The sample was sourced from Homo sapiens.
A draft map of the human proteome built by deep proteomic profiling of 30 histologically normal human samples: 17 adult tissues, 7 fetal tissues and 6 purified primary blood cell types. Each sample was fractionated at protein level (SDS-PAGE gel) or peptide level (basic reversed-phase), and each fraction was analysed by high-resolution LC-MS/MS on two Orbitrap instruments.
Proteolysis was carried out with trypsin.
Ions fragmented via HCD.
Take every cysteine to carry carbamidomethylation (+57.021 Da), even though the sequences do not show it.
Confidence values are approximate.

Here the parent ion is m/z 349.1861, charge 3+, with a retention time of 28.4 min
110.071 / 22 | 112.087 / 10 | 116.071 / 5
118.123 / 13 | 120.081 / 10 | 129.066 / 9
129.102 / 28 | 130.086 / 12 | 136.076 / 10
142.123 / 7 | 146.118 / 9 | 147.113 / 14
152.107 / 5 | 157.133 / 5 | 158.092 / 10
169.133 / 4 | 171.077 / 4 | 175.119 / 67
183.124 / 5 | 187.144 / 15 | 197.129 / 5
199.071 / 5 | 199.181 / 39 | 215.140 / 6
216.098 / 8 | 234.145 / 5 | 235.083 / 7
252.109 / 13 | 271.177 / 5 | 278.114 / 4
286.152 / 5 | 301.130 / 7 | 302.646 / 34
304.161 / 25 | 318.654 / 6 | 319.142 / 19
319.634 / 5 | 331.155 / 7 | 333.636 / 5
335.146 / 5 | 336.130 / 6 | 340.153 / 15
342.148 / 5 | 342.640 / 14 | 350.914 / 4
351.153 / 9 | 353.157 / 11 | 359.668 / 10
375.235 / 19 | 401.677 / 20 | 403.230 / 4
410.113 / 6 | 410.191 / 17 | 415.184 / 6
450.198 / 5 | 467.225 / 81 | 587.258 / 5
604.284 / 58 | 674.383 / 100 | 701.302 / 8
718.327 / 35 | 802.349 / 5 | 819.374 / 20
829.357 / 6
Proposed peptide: LLTNHYER (confident, 99%)
PTMs: none; Precursor mass error: +1.2 ppm; Intensity explained: 59%; Observed mass: 1044.536 Da; Order not shown by the fragments: none
Fragment assignments: y1 175.119, y2 304.161, y3 467.225, y4 604.284, y4++ 302.646, y5 718.327, y5++ 359.668, y6 819.374, y6++ 410.191, y1-NH3 158.092, y2-H2O 286.152, y3-NH3 450.198, y4-NH3 587.258, y5-NH3 701.302, y5-NH3++ 351.153, y6-NH3 802.349, y6-NH3++ 401.677, a2 199.181, LT-CO internal 187.144, LT-H2O internal 197.129, LT internal 215.140, TN internal 216.098, NH internal 252.109, HY internal 301.130, TNH-H2O internal 335.146, TNH internal 353.157, Imm-H 110.071, Imm-R-NH3 112.087, Imm-Y 136.076